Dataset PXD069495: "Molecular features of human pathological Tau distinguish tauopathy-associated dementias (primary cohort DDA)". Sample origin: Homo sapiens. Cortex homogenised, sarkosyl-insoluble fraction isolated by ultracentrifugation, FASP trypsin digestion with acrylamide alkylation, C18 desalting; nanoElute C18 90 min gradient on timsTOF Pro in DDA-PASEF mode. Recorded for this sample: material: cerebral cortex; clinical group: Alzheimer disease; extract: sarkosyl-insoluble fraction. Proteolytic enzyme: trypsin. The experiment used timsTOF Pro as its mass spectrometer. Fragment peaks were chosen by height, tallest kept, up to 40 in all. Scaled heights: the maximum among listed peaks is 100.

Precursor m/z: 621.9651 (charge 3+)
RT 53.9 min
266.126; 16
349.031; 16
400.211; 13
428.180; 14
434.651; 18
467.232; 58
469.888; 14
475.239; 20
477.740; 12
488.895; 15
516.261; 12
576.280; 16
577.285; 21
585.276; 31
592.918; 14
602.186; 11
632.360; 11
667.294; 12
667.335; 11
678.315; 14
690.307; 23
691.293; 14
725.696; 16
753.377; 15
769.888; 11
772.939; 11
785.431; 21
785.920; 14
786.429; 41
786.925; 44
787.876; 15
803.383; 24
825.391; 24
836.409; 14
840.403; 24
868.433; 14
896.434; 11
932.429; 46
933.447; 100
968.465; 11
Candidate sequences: {"LHPTDNFAQSSC[+71.0371]FGLR": "fairly confident"}
Modifications: propionamide on C12
Intensity explained: 17%
Cleavages seen: 5 of 15
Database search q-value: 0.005
Protein: Phenazine biosynthesis-like domain-containing protein (PBLD, P30039)
Order not shown by the fragments: L1-N6, S11-R16
Identified fragments:
  585.28 y10-NH3(2+)
  678.32 b6
  753.38 y6
  825.39 b7
  840.40 y7
  868.43 a8
  896.43 b8
  968.47 y8